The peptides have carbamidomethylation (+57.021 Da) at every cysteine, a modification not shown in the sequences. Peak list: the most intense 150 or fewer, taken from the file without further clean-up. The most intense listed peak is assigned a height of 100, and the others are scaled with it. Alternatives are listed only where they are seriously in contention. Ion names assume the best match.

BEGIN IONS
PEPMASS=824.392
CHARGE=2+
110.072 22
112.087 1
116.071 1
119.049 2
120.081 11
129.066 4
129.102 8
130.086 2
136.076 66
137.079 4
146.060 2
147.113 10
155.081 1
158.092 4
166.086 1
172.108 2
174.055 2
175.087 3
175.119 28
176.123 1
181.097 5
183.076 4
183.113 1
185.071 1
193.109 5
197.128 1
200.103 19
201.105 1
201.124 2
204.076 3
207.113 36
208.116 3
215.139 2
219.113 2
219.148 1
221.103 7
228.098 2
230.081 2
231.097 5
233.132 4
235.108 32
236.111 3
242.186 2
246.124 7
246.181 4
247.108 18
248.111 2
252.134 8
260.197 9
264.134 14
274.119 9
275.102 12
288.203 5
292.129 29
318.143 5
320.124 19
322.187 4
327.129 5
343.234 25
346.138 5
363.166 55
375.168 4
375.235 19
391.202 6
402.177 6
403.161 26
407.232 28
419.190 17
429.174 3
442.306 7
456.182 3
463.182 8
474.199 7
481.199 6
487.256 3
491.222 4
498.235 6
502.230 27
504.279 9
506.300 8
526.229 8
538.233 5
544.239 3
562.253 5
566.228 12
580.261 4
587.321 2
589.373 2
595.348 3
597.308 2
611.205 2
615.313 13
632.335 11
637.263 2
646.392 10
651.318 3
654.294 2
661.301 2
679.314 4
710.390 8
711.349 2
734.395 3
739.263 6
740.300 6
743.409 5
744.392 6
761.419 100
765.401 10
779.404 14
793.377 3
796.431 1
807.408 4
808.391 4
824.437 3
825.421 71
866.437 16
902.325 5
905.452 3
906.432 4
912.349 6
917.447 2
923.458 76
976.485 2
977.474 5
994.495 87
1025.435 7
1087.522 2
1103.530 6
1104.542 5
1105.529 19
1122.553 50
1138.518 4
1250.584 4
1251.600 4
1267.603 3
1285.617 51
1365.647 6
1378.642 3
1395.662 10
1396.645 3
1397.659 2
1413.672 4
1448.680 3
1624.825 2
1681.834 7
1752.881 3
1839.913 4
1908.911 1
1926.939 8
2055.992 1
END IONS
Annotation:
y(1) 175.119
y(2) 288.203
y(3) 375.235
y(4) 504.279
y(5) 632.335
y(6) 779.404
y(7) 866.437
y(8) 923.458
y(9) 994.495
y(10) 1122.553
y(11) 1285.617
y(12) 1413.672
b(2) 235.108
b(3) 363.166
b(4) 526.229
b(5) 654.294
y(1)-NH3 158.092
y(4)-NH3 487.256
y(5)-NH3 615.313
y(8)-H2O 905.452
y(8)-NH3 906.432
y(9)-H2O 976.485
y(9)-NH3 977.474
y(10)-NH3 1105.529
y(11)-H2O 1267.603
y(12)-H2O 1395.662
y(12)-NH3 1396.645
b(3)-NH3 346.138
b(5)-NH3 637.263
a(2) 207.113
a(4) 498.235
AG internal 129.066
AQ-CO internal 172.108
SL-H2O internal 183.113
AQ internal 200.103
SL internal 201.124
QY-CO internal 264.134
QY internal 292.129
AQYQ internal 491.222
R-NH3 immonium 112.087
F immonium 120.081
Y immonium 136.076
Y immonium 13C 137.079
y(1) 13C 176.123
AQ internal 13C 201.105
a(2) 13C 208.116
b(2) 13C 236.111
y(12)-NH3 13C 1397.659
Putative peptide: YAQYQAGSFQESLR [0.99]
Chemical formula: C73H106N20O24
Monoisotopic mass: 1646.7689 Da
Share of listed intensity explained: 50%
Bond coverage: 12 of 13
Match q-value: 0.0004
Precursor neutral mass: 1646.769 Da
Order not shown by the fragments: Y1-A2

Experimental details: Species in the dataset: Spodoptera frugiperda and Trichoplusia ni. The sample: strain: Sf21; material: cells; extract: tryptic peptides, high pH reversed-phase prefractionated; method: MaxQuant Andromeda peak list, HCD FTMS. For digestion, trypsin was used. Note that fragments of known charge are reported as if singly charged.